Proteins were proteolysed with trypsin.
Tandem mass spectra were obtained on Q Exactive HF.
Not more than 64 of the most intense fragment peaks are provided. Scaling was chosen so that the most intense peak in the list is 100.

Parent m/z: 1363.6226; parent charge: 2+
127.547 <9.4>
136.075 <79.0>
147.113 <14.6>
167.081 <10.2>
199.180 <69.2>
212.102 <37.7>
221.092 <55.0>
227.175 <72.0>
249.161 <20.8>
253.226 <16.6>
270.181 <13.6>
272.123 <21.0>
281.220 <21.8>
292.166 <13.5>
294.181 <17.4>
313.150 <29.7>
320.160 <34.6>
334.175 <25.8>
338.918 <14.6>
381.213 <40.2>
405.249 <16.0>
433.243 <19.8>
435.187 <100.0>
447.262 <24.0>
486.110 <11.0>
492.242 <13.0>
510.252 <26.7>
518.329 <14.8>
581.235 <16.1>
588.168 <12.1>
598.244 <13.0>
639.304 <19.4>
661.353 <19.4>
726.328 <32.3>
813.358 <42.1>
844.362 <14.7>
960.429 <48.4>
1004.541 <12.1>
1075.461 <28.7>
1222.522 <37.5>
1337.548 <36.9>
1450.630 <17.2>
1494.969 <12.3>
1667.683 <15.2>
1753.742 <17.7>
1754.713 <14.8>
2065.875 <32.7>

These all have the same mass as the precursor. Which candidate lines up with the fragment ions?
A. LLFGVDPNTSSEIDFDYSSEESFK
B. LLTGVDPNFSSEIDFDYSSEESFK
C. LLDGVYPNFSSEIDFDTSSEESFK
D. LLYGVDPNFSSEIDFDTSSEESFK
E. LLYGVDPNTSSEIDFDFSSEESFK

LLYGVDPNTSSEIDFDFSSEESFK, labeled E.

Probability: 99%
Fragment annotation: int(YGVD) 435.187, Y immonium 136.075, b2 227.175, a2 199.180, int(YG) 221.092, y8 960.429, y7 813.358, y3 381.213, int(PN) 212.102, y10 1222.522, y11 1337.548, int(YGV) 320.160, y18 2065.875, y6 726.328, int(PNT) 313.150, y9 1075.461, y4 510.252, int(LYG) 334.175, b4 447.262, int(GVD) 272.123, int(LYGV) 433.243, b6 661.353, y5 639.304, y15 1753.742, y2 294.181, y12 1450.630, y1 147.113, y4-H2O 492.242